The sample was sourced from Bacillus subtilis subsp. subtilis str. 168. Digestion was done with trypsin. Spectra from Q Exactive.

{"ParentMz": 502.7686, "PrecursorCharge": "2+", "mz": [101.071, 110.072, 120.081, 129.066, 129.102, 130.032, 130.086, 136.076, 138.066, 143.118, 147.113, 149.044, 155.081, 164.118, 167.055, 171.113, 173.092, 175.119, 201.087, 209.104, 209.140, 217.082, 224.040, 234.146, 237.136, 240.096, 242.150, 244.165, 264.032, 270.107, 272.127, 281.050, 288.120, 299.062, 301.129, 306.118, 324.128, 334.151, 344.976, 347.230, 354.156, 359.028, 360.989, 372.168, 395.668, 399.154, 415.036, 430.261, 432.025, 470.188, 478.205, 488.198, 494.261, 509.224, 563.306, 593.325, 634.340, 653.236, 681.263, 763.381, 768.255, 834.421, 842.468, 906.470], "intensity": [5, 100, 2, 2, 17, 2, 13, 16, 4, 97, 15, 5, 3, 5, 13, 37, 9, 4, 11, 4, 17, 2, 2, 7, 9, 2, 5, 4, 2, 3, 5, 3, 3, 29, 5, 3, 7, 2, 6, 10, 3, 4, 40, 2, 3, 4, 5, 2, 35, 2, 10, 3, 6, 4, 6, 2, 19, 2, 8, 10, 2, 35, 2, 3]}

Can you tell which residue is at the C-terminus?
Lysine, i.e. K.

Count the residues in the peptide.
Number of residues: 10.

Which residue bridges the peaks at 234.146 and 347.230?
The observed gap, 113.084, agrees with the residue mass of leucine or isoleucine (L/I), 113.084.

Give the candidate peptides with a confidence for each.
#1 AVAEASELSK (firm)

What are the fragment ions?
129.10 → y1-H2O
130.09 → y1-NH3
143.12 → a2
147.11 → y1
171.11 → b2
234.15 → y2
242.15 → b3
270.11 → internal EAS-H2O
272.13 → internal AEA
288.12 → internal EAS
347.23 → y3
563.31 → y5
634.34 → y6
763.38 → y7
834.42 → y8

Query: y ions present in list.
y1, y2, y3, y5, y6, y7 and y8.

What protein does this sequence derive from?
DNA-binding protein HU 1 (hbs, P08821), residues 9 to 18.